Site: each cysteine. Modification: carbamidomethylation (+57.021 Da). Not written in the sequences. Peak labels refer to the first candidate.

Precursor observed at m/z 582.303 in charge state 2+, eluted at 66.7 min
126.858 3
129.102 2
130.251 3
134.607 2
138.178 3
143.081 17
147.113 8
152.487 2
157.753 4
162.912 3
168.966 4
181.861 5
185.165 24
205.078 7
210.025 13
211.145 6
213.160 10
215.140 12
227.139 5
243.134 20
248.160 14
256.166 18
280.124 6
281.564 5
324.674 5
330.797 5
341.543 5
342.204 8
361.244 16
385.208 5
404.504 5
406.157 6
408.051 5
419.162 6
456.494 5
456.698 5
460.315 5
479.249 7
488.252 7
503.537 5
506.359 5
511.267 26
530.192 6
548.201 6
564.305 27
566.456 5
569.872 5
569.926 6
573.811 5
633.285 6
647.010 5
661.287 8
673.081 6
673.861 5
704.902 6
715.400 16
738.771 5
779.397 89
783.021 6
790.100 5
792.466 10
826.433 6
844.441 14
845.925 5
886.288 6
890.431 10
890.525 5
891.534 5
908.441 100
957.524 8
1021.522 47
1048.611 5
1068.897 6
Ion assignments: y8 (908.441); y7 (779.397); y9 (1021.522); y9^2+ (511.267); internal-VI-CO (185.165); internal-IE (243.134); b2 (256.166); b1 (143.081); y7-CH4SO (715.400); y3 (361.244); y2 (248.160); y8-CH4SO (844.441); internal-IT (215.140); y8-H2O (890.431); internal-VI (213.160); y1 (147.113); y9-CH4SO (957.524); internal-GM[Oxidation]DV (419.162); b3 (385.208); y4 (460.315); y1-H2O (129.102)
ID: [Carbamyl]-VIEGM[Oxidation]DVITK (good, 85%)
Chemical formula: C49H86N12O18S | Calculated mass: 1162.5904 Da | Share of listed intensity explained: 61% | Source protein: Peptidyl-prolyl cis-trans isomerase (ppiB, A0A916NZM8) | Protein positions: 168-177 | Species: Dehalococcoides mccartyi

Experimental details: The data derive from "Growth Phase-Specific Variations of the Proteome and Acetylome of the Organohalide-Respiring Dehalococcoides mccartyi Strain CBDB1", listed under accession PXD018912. Taxon: Dehalococcoides mccartyi CBDB1. The sample: strain: CBDB1; material: cells; medium: carbonate-buffered synthetic medium with acetate, hydrogen and 1,2,3-trichlorobenzene. Proteolysis: trypsin.